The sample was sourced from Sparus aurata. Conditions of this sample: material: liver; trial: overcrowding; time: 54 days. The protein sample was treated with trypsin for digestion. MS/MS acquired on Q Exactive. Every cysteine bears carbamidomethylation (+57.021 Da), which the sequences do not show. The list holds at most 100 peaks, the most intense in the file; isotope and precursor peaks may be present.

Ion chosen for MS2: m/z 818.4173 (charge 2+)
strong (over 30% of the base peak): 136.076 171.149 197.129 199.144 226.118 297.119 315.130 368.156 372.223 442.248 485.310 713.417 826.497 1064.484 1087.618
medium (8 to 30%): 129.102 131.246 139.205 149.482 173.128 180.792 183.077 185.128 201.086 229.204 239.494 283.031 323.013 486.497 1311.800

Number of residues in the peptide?
Peptide length = 14 residues.

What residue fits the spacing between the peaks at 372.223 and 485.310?
The interval measures 113.087 and matches leucine or isoleucine (L/I), residue mass 113.084.

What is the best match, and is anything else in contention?
EANAYNFILDLPQK [0.90]

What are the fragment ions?
y3 372.22, y4 485.31, y6 713.42, y7 826.50, y9 1087.62, b2 201.09, b3 315.13, y1-H2O 129.10, b2-H2O 183.08, b3-H2O 297.12, b4-H2O 368.16, internal-PQ 226.12, imm. Y 136.08

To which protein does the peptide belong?
Bile salt export pump (ABCB11, A0A671Y7U9), residues 559 to 572.